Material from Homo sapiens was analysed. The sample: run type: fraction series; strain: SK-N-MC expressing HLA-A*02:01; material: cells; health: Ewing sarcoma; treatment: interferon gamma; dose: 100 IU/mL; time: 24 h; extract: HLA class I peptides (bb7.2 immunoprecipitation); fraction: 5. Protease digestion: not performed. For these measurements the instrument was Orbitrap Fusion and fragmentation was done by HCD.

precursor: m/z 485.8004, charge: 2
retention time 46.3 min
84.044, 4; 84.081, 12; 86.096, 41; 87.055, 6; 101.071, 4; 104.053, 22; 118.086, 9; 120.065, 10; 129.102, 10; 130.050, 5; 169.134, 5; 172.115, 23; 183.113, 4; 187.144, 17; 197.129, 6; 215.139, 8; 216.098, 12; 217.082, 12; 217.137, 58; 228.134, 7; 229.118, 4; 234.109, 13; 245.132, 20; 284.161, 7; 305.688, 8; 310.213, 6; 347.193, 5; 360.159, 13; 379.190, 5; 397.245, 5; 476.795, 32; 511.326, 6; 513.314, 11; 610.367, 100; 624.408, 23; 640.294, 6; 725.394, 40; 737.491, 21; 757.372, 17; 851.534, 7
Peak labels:
y1 +T: 120.065
y2 +N: 234.109
y3 +I: 347.193
b5: 511.326
b6 +I: 624.408
b7 +I: 737.491
b8 +N: 851.534
y2-H2O: 216.098
y2-NH3: 217.082
parent-H2O++: 476.795
int. VSP: 284.161
int. PVI: 310.213
int. SPVI: 397.245
imm. K-NH3: 84.081
imm. L/I: 86.096
imm. N: 87.055
Peptide call: KVSPVIINT
Certainty: 0.98
Chemical formula: C44H79N11O13; Intensity explained: 35%; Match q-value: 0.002; Precursor neutral mass: 969.586 Da; Order taken from the database: K1-V5
Apparently also in the isolation window: MIDPPRAAV/2 at m/z 485.26, with y1 118.086, b2 245.132, b3 360.159, y5 513.314, y6 610.367, y7 725.394